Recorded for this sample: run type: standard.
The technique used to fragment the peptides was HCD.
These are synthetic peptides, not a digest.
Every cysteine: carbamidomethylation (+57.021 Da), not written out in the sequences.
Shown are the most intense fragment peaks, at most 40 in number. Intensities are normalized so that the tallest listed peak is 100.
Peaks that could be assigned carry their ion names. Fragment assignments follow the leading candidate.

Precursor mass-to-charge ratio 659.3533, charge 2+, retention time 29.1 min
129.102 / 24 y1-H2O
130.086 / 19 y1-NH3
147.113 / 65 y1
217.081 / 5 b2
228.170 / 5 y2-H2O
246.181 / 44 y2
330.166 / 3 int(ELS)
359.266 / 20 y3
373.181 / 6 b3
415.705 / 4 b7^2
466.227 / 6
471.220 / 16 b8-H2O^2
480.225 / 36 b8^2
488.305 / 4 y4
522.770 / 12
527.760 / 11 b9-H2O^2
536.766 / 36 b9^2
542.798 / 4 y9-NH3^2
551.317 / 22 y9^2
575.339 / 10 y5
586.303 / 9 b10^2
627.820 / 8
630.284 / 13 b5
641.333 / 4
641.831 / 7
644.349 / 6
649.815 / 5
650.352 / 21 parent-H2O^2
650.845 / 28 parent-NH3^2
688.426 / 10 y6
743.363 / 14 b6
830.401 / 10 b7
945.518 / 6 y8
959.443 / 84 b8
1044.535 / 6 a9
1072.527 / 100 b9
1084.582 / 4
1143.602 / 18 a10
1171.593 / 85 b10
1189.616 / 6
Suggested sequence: SERQELSELVK
Reliability: 99%
Modified residues: none
Mass error: -1.2 ppm
Explained intensity: 93%
Bonds covered: 8 of 10
Measured neutral mass: 1316.692 Da
Order not fixed by the main ion series: S1-E2, Q4-E5